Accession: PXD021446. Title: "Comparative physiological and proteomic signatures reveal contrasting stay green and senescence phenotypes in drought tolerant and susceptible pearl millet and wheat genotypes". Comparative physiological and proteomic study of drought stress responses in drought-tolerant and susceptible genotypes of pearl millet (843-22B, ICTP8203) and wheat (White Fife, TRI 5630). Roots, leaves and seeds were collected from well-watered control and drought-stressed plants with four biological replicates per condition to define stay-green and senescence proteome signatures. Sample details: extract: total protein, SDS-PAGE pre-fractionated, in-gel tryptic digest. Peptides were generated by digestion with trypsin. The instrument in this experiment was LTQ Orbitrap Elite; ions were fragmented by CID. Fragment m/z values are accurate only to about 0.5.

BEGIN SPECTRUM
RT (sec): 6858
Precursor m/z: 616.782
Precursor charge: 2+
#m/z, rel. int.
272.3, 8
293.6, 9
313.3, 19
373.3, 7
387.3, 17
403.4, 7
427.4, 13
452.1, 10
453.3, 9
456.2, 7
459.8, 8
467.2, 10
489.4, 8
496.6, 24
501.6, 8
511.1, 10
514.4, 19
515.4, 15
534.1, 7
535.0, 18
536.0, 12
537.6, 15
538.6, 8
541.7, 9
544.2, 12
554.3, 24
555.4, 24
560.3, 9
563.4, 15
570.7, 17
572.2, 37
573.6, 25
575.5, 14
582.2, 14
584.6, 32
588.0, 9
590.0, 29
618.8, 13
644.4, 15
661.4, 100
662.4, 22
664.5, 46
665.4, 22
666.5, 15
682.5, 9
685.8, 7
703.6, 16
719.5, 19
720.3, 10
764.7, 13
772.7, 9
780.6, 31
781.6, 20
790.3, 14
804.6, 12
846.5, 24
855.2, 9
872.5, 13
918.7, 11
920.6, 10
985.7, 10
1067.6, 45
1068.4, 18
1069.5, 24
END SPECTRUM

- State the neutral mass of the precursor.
  (m/z − 1.00728) × 2 = 1231.549 Da.

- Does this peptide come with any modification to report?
  No.

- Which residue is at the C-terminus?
  Phenylalanine [F].

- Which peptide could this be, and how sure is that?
  1. DSLAGQFSNFF: 99%

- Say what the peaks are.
  y2 (313.3), y3 (427.4), y4 (514.4), y5 (661.4), y7 (846.5), b4 (387.3), b6 (572.2), b7 (719.5), b9 (920.6), b10 (1067.6), y5-NH3 (644.4), b6-H2O (554.3), b6-NH3 (555.4), y5 iso1 (662.4), b7 iso1 (720.3)

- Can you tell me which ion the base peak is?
  m/z 661.4 is identified as y5, representing the last 5 residues (FSNFF), charge 1+.

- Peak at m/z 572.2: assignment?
  m/z 572.2 = b6; the first 6 residues (DSLAGQ), charge 1+.

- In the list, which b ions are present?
  b4, b6, b7, b9 and b10.

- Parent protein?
  Expp1 protein (CFC21_068059, A0A9R1KP92, Triticum aestivum), residues 243 to 253 (shared; other genes: 2).